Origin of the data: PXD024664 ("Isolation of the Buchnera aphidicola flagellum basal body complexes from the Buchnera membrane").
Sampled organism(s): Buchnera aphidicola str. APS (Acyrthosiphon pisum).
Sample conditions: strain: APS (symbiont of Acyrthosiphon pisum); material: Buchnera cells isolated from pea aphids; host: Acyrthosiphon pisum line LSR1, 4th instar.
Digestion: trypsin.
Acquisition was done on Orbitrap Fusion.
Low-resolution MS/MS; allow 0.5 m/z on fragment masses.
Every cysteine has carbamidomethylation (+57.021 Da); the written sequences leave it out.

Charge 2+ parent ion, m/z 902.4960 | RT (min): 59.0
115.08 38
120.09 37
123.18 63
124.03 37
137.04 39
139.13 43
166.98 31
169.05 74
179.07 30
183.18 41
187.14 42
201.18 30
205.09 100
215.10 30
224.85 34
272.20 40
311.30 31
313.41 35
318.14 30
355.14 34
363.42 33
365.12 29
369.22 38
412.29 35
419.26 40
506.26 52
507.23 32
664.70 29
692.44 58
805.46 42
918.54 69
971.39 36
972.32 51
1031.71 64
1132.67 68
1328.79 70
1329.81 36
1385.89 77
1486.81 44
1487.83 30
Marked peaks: y2 +PR 272.20; y4 +SF 506.26; y5 +W 692.44; y6 +L 805.46; y7 +L 918.54; y8 +I 1031.71; y9 +T 1132.67; y11 +PV 1328.79; y11^2+ 664.70; y12 +G 1385.89; y13 +T 1486.81; b2 +GM[Oxidation] 205.09; b3 +L 318.14; b2-18 187.14; y3-18^2+ or b4-18^2+ 201.18; y3 or b4 419.26; Imm-F 120.09; y11 iso1 1329.81; y13 iso1 1487.83
Potential peptides: {"GM[Oxidation]LTGPVTILLWSFPR": 0.99}
Modifications: oxidation on M2 | Chemical formula: C85H134N20O21S | Error: +1.2 ppm | Share of listed intensity explained: 54% | Bonds covered: 11 of 15 | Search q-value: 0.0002 | Protein: 5-methyltetrahydropteroyltriglutamate--homocysteine methyltransferase (metE, P57142) | Residues: 548-563 | Precursor neutral mass: 1802.977 Da | Residues whose order the peaks leave open: G1-M2, P6-V7, S13-F14, P15-R16